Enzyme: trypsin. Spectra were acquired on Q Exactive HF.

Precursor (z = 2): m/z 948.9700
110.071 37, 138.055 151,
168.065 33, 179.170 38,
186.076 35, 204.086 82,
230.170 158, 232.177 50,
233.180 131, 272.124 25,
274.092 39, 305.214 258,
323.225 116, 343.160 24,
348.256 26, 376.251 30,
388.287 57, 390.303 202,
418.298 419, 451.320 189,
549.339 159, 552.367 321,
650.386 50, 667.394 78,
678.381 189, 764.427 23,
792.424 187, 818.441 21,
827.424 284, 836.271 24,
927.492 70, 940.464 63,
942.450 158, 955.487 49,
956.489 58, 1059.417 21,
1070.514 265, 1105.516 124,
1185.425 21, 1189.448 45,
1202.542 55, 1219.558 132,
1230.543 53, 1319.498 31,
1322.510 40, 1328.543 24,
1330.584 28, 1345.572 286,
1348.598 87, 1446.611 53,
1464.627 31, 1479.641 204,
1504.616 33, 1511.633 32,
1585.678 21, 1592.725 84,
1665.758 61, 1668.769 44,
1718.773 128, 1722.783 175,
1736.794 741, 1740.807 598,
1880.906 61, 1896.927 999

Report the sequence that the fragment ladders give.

The 2+ precursor ion, m/z 948.9700, has neutral mass 1895.925 Da.

y ladder (C-terminus first), start = water + proton (19.018):
y1 451.320: +432.302 = K(+304.21)
y2 552.367: +101.047 = T
y3 667.394: +115.027 = D
y4 827.424: +160.030 = C(+57.02)
y5 942.450: +115.026 = D
y6 1105.516: +163.066 = Y
y7 1219.558: +114.042 = N
y8 1348.598: +129.040 = E
y9 1479.641: +131.043 = M
Taking the last y ion from MH+ leaves 417.29 = L/I with the terminal +304.21

Take a proton (1.007) as the start and read the b series from the N-terminus:
b1 418.298: +417.291 = L/I with the terminal +304.21
b2 549.339: +131.041 = M
b3 678.381: +129.042 = E
b4 792.424: +114.043 = N
b5 955.487: +163.063 = Y
b6 1070.514: +115.027 = D
b7 1230.543: +160.029 = C(+57.02)
b8 1345.572: +115.029 = D
b9 1446.611: +101.039 = T
From the final b ion to the whole peptide (MH+ minus water): 432.31 = K(+304.21)

[TMTpro]-IMENYDC[Carbamidomethyl]DTK[TMTpro] matches; calculated mass 1895.925 Da. Telling L from I takes more than these masses.

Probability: 99%
Ions assigned:
305.214 tag ion
390.303 a1
418.298 b1
451.320 y1
549.339 b2
552.367 y2
650.386 a3
667.394 y3
678.381 b3
764.427 a4
792.424 b4
827.424 y4
927.492 a5
940.464 precursor-NH3++
942.450 y5
955.487 b5
956.489 b5 M+1
1070.514 b6
1105.516 y6
1202.542 a7
1219.558 y7
1230.543 b7
1328.543 b8-NH3
1330.584 y8-H2O
1345.572 b8
1348.598 y8
1446.611 b9
1479.641 y9
1896.927 precursor